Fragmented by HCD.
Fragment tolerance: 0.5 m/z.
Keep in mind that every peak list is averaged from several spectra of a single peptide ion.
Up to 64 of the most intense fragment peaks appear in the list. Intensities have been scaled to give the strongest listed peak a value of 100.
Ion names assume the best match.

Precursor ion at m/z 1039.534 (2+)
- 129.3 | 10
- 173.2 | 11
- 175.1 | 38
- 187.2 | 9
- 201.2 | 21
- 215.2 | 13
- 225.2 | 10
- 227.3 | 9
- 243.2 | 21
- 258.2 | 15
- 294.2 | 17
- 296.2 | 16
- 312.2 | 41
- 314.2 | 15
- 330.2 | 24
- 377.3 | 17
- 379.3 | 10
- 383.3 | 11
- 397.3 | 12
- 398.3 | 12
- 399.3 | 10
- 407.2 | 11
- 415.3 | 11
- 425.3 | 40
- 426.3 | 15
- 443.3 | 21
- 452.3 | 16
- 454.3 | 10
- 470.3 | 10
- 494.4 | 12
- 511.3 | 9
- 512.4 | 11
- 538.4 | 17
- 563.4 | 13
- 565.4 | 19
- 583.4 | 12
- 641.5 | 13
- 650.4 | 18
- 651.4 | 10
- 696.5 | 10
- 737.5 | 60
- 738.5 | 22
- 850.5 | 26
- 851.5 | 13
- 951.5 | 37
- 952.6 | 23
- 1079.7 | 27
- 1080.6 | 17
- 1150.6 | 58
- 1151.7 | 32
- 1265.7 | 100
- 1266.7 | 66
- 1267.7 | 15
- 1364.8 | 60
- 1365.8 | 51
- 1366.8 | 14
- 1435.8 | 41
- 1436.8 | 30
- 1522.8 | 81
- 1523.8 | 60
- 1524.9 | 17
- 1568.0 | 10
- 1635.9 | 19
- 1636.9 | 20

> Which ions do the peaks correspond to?
175.1: y1 +R, 377.3: y3 +SD, 563.4: y5 +SV, 650.4: y6 +S, 737.5: y7 +S, 850.5: y8 +I, 951.5: y9 +T, 1079.7: y10 +Q, 1150.6: y11 +A, 1265.7: y12 +D, 1364.8: y13 +V, 1435.8: y14 +A, 1522.8: y15 +S, 1635.9: y16 +L, 243.2: b2 +EL, 330.2: b3 +S, 443.3: b4 +L, 225.2: b2-H2O, 312.2: b3-H2O, 425.3: b4-H2O, 538.4: b5-H2O, 696.5: b7-H2O, 215.2: a2, 415.3: a4, 426.3: b4-H2O M+1, 651.4: y6 M+1, 738.5: y7 M+1, 851.5: y8 M+1, 952.6: y9 M+1, 1080.6: y10 M+1, 1151.7: y11 M+1, 1266.7: y12 M+1, 1365.8: y13 M+1, 1436.8: y14 M+1, 1523.8: y15 M+1, 1636.9: y16 M+1

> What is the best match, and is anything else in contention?
1. ELSLLSAVDAQTISSSVSDR (0.99)

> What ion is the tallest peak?
It is y12 at m/z 1265.7: the last 12 residues (DAQTISSSVSDR), charge 1+.

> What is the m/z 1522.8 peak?
The signal at m/z 1522.8 is annotated y15: the last 15 residues (SAVDAQTISSSVSDR), charge 1+.

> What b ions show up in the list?
b2, b3 and b4.

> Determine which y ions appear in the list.
y1, y3, y5, y6, y7, y8, y9, y10, y11, y12, y13, y14, y15 and y16.